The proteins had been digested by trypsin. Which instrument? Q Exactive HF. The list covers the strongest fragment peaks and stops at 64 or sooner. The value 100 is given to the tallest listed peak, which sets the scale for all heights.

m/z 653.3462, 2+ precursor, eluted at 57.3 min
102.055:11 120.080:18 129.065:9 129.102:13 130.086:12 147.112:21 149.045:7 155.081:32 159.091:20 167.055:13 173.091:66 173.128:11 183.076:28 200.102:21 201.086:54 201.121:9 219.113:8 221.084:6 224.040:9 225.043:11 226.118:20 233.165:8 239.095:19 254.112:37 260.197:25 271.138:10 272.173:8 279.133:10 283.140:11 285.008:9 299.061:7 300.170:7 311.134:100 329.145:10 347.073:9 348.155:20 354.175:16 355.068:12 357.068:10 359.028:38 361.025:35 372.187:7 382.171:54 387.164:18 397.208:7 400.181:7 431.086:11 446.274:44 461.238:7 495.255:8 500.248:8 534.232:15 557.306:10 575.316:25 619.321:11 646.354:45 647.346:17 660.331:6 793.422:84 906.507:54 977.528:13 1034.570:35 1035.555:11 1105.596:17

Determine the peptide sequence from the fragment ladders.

Precursor (2+) at m/z 653.3462: neutral mass 1304.678 Da.

With water plus a proton (19.018) as the starting point, the y ladder from the C-terminus reads:
y1 147.112: +128.094 = K
y2 260.197: +113.085 = L/I
y3 446.274: +186.077 = W
y4 575.316: +129.042 = E
y5 646.354: +71.038 = A
y6 793.422: +147.068 = F
y7 906.507: +113.085 = L/I
y? 1034.570: +128.063 = a gap (could be Q, or A + G, in either order)
y? 1105.596: +71.026 = A
Mass difference, last y ion to MH+: 200.09 = a gap (could be A + E, in either order)

b ladder, read from the N-terminal end, beginning with a proton (1.007):
b2 201.086: +200.079 = a gap (could be A + E, or C + P, in either order)
b? 329.145: +128.059 = a gap (could be Q, or A + G, in either order)
b? 400.181: +71.036 = A
b? 660.331: +260.150 = a gap (could be F + L/I, in either order)

From b 329.145, y 1034.570 and the neutral mass: 57.02 = G

These steps get as far as <gap 200.079>AGALFAEWLK, leaving the gaps open. Mass does not tell L from I, so L stands for either.

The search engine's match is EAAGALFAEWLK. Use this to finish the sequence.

EA weighs 200.080, for the gap of 200.079.
Peptide mass: 1304.676 Da (calculated).

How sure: 0.99
Ions assigned:
311.13: b4-H2O
793.42: y6
173.09: a2
201.09: b2
906.51: y7
382.17: b5-H2O
646.35: y5
446.27: y3
254.11: b3-H2O
1034.57: y9
183.08: b2-H2O
260.20: y2
575.32: y4
200.10: int(AAG)
147.11: y1
348.16: int(FAE)
159.09: immonium W
120.08: immonium F
387.16: int(AEW)
1105.60: y10
534.23: int(FAEW)
129.10: y1-H2O
130.09: y1-NH3
102.06: a1
329.15: b4
557.31: y4-H2O
271.14: int(AAGA)
129.07: int(AG)
500.25: int(AEWL)
495.26: b6-H2O
219.11: int(FA)
272.17: int(WL-CO)
400.18: b5
300.17: int(WL)
461.24: int(LFAE)
372.19: a5
660.33: b7